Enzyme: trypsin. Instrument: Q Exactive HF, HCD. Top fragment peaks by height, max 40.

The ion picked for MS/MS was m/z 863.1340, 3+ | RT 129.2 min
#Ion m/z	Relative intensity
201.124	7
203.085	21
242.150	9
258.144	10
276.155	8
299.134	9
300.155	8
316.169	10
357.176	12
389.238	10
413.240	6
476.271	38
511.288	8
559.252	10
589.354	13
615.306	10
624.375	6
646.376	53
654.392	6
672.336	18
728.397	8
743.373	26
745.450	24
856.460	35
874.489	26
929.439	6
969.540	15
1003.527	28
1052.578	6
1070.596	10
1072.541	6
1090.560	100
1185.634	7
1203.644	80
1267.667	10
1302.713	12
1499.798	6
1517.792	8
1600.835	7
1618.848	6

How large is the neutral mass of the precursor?
The value is 2586.380 Da, the product of (m/z − 1.00728) and 3.

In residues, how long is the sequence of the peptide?
Number of residues: 25.

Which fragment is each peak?
  276.155 y2 +EK
  389.238 y3 +L
  476.271 y4 +S
  589.354 y5 +L
  646.376 y6 +G
  745.450 y7 +V
  874.489 y8 +E
  1003.527 y9 +E
  1090.560 y10 +S
  1203.644 y11 +I
  1302.713 y12 +V
  1517.792 y15 +GGT
  1618.848 y16 +T
  203.085 b2 +AM
  316.169 b3 +L
  559.252 b5 +QD
  672.336 b6 +I
  743.373 b7 +A
  856.460 b8 +I
  969.540 b9 +L
  1070.596 b10 +T
  258.144 y2-H2O
  1072.541 y10-H2O
  1185.634 y11-H2O
  1499.798 y15-H2O
  1600.835 y16-H2O
  1052.578 b10-H2O
  1267.667 b13-H2O
  201.124 int(TV)
  242.150 int(LQ)
  300.155 int(DIA)
  357.176 int(LQD)
  413.240 int(DIAI)

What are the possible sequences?
#1 AMLQDIAILTGGTVISEEVGLSLEK, probability 99%

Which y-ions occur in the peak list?
y2, y3, y4, y5, y6, y7, y8, y9, y10, y11, y12, y15 and y16.